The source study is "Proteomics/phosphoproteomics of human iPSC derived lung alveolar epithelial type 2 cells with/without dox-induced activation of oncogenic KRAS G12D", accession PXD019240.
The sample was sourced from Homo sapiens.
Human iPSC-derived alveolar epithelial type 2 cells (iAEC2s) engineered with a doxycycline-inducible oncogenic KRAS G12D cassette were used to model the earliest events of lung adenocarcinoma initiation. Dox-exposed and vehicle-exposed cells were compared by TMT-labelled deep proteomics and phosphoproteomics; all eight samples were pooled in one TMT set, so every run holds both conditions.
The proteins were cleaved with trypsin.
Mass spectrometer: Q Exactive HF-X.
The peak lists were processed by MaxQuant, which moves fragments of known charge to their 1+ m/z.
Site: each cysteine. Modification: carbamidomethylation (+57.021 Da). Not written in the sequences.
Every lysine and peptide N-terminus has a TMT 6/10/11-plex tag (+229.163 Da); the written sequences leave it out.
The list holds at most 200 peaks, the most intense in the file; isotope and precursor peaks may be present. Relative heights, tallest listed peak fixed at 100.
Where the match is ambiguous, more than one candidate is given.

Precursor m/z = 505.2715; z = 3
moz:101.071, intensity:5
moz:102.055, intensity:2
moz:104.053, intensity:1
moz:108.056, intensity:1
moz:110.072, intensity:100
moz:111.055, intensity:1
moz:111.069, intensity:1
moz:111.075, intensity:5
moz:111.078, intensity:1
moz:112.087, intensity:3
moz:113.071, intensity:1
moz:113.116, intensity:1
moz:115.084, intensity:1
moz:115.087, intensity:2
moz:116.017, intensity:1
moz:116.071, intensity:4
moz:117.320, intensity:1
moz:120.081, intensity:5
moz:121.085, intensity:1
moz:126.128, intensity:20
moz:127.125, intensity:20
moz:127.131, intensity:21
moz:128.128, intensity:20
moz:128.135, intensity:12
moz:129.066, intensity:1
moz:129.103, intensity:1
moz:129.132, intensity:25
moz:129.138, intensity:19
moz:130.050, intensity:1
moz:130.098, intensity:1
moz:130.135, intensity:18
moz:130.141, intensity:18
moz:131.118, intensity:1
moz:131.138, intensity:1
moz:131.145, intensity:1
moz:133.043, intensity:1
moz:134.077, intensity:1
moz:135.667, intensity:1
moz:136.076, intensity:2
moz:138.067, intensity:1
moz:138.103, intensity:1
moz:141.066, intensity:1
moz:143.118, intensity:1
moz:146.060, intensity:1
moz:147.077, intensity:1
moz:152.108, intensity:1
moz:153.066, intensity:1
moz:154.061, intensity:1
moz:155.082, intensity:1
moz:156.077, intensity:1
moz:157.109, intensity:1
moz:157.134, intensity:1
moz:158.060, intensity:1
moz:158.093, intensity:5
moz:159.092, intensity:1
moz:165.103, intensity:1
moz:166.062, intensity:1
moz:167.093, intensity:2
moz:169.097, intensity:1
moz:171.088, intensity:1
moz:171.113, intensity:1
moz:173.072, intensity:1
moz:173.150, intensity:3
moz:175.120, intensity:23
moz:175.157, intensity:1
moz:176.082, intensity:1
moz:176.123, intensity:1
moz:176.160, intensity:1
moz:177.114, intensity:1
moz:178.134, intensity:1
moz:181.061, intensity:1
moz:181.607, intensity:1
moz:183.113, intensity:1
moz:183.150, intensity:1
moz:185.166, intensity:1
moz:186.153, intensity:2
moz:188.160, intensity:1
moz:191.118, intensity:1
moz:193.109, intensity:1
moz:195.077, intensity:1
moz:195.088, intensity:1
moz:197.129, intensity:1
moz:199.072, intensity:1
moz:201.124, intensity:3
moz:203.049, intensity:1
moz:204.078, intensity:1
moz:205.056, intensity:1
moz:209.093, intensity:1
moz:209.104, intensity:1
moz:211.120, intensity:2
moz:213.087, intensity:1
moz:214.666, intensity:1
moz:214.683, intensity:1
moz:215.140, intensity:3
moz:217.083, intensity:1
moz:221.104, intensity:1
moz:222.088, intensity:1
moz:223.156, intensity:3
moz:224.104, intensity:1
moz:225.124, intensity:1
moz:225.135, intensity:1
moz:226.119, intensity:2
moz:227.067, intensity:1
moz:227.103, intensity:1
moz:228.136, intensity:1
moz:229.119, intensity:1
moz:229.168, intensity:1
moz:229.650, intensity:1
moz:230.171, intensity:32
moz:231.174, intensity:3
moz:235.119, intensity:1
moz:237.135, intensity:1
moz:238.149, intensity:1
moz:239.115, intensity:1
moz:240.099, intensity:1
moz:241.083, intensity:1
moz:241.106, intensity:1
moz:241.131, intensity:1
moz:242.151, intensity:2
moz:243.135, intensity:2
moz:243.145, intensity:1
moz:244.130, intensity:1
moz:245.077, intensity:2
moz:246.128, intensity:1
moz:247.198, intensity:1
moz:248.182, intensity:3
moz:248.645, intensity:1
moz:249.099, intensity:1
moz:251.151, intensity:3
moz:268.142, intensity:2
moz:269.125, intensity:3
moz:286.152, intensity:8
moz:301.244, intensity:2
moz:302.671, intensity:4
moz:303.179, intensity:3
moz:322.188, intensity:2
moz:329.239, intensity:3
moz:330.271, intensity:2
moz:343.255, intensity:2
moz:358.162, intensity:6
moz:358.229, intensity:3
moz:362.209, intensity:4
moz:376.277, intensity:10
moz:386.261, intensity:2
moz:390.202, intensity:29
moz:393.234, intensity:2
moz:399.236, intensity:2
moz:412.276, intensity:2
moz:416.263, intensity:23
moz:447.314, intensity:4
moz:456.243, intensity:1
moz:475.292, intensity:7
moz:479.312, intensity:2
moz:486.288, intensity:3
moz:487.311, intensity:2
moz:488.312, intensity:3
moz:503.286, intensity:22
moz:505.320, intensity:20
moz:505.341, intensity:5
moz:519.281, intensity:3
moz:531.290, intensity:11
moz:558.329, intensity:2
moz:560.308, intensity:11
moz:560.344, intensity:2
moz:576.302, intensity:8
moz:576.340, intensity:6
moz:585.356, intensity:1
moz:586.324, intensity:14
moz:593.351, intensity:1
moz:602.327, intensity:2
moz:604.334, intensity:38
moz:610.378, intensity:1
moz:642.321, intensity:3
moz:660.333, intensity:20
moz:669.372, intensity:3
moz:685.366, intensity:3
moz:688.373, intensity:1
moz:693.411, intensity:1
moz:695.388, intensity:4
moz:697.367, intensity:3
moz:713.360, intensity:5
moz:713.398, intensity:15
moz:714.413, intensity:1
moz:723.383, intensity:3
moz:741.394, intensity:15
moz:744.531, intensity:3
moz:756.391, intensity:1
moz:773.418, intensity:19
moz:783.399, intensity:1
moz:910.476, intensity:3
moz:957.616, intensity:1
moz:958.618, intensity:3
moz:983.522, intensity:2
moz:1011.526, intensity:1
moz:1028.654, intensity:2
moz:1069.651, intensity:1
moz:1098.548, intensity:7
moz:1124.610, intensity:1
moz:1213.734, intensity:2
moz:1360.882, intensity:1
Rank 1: CLTHLEDLQR
Match confidence: 99%
Mods: only the fixed ones; Molecular formula: C61[13C]4H109N18[15N]O20S; Monoisotopic mass: 1512.7922 Da; Precursor error: +0.3 ppm; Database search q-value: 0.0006; Species: Homo sapiens; Residues the ladder does not order: none
What each peak is:
y1: 175.120
y2: 303.179
y3: 416.263
y4: 531.290
y5: 660.333
y6: 773.418
y7: 910.476
y8: 1011.526
y9: 1124.610
b1: 390.202
b2: 503.286
b3: 604.334
b4: 741.394
b6: 983.522
b7: 1098.548
y1-H2O: 157.109
y1-NH3: 158.093
y2-NH3: 286.152
y3-NH3: 399.236
y5-H2O: 642.321
y6-NH3: 756.391
b3-H2O: 586.324
b4-H2O: 723.383
a1: 362.209
a2: 475.292
a3: 576.340
a4: 713.398
int LT-H2O: 197.129
int DL-CO: 201.124
int TH-CO: 211.120
int LT: 215.140
int ED-CO: 217.083
int TH-H2O: 221.104
int HL-CO: 223.156
int LE-H2O: 225.124
int ED-H2O: 227.067
int DL: 229.119
int TH: 239.115
int LQ: 242.151
int LE: 243.135
int ED: 245.077
int HL: 251.151
int LED: 358.162
imm Q: 101.071
imm E: 102.055
imm H: 110.072
imm R-NH3: 112.087
imm C(cam): 133.043
whole tag: 230.171
reporter ion: 126.128
reporter ion: 127.125
reporter ion: 127.131
reporter ion: 128.128
reporter ion: 128.135
reporter ion: 129.132
reporter ion: 129.138
reporter ion: 130.135
reporter ion: 130.141
reporter ion: 131.138
reporter ion: 131.145
imm H 13C: 111.075
y1 13C: 176.123
whole tag 13C: 231.174